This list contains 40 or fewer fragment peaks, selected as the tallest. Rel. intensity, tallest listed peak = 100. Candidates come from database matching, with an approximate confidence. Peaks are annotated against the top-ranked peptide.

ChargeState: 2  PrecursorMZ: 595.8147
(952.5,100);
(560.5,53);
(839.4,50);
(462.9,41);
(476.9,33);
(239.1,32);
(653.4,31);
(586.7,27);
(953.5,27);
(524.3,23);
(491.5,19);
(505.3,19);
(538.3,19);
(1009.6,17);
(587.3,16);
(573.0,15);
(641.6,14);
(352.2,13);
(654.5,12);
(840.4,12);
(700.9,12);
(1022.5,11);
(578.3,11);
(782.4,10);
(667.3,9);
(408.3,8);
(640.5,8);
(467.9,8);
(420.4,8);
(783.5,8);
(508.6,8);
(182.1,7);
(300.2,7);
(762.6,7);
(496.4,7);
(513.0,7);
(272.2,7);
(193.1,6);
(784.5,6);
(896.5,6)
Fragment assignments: 182.1 (y1 +Y); 239.1 (y2 +G); 352.2 (y3 +I); 538.3 (y4 +W); 667.3 (y5 +E); 1022.5 (y9); 560.5 (y10++ +P); 524.3 (b6); 653.4 (b7 +E); 839.4 (b8 +W); 420.4 (b8++); 952.5 (b9 +I); 476.9 (b9++); 1009.6 (b10 +G); 505.3 (b10++); 586.7 (prec-H2O++); 654.5 (b7 M+1); 840.4 (b8 M+1); 953.5 (b9 M+1)
Candidate: APGKGLEWIGY
ID confidence: very strong, 99%
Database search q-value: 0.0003

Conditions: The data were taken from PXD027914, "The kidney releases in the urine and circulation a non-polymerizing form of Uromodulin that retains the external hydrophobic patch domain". The sample is from Homo sapiens. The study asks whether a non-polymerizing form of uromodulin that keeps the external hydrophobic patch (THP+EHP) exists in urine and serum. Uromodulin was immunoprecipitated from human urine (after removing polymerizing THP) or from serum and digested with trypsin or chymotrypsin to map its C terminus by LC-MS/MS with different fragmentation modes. Conditions of this sample: method: Orbitrap Fusion Lumos, chymotrypsin digest, CID. The sample was digested using chymotrypsin. Fragmentation method: CID. The fragment scans are low resolution (about ±0.5 m/z).